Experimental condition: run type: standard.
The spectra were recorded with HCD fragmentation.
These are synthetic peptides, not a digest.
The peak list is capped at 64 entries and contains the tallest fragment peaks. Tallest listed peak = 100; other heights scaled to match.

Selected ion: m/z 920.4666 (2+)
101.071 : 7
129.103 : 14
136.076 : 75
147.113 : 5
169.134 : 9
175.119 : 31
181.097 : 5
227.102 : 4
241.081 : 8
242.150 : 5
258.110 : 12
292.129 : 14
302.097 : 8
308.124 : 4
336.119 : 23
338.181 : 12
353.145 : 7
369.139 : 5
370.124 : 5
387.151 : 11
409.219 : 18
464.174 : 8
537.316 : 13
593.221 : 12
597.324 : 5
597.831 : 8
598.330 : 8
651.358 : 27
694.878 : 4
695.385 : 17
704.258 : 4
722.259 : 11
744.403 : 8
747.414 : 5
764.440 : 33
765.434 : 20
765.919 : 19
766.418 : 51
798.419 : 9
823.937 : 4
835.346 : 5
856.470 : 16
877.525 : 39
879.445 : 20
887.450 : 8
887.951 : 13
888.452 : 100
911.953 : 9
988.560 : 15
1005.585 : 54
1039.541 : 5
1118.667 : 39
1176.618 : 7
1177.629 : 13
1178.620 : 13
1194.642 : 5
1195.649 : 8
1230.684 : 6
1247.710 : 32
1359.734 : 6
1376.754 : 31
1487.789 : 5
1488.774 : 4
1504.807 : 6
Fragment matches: {"Imm-Q": 101.071, "Imm-Y": 136.076, "y1+": 175.119, "int(IQ)": 242.150, "int(QE)": 258.110, "int(YQ)": 292.129, "a3+": 308.124, "b3+": 336.119, "y2+": 338.181, "int(QEE-H2O)": 369.139, "int(QEE)": 387.151, "y3+": 409.219, "b4+": 464.174, "y4+": 537.316, "b5+": 593.221, "y5+": 651.358, "b6-H2O+": 704.258, "b6+": 722.259, "y12-NH3++": 744.403, "y6-NH3+": 747.414, "y6+": 764.440, "b7+": 835.346, "y7+": 877.525, "p-NH3++": 911.953, "y8-NH3+": 988.560, "y8+": 1005.585, "y9+": 1118.667, "y10-NH3+": 1230.684, "y10+": 1247.710, "y11-NH3+": 1359.734, "y11+": 1376.754, "y12-NH3+": 1487.789, "y12+": 1504.807}
Peptide call: DGYQEEIQLLNKAYR
How sure: very high, 99%
Mods: none
Elemental formula: C81H126N22O27
Calculated mass: 1838.9163 Da
Intensity explained: 58%
Precursor neutral mass: 1838.919 Da